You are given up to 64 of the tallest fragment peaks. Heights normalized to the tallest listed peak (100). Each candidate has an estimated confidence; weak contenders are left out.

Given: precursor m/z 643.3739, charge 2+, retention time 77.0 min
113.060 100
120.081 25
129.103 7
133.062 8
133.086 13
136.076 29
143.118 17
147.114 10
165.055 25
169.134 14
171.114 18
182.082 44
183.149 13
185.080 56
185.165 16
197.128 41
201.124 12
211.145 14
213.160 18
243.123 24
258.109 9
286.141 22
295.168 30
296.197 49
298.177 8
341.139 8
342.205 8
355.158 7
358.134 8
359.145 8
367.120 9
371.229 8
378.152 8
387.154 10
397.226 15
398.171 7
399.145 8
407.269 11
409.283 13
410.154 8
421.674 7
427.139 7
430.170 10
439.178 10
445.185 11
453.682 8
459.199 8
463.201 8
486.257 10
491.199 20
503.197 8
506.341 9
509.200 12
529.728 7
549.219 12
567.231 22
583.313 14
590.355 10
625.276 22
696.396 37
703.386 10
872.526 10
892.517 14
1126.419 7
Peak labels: Y immonium at 136.08; a2 at 143.12; b2 at 171.11; y1 at 182.08; b3 at 286.14; y2 at 295.17; PVV internal at 296.20; LSP internal at 298.18; PIPV internal at 407.27; IPVV internal at 409.28; b5 at 486.26; b6 at 583.31; y5 at 590.36; b7 at 696.40; b9 at 892.52
Call: VADLSPIPVVLY - 99%
Modified residues: none
Chemical formula: C62H100N12O17
Monoisotopic mass: 1284.7329 Da
Precursor error: +0.2 ppm
Bonds covered: 8 of 11
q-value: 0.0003
Protein: 4-hydroxy-2-oxoglutarate aldolase, mitochondrial (HOGA1, Q86XE5)
Species: Homo sapiens
Neutral mass: 1284.733 Da
Cleavage: one end was not made by the enzyme
Order taken from the database: V1-A2, L4-S5, P8-V9

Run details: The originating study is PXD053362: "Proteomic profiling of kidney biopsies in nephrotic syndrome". Source species: Homo sapiens. The sample: material: laser-microdissected kidney biopsy tissue (FFPE); clinical group: idiopathic nephrotic syndrome. Protease: trypsin. The measurements used Orbitrap Exploris 480 as the mass spectrometer and HCD for fragmentation.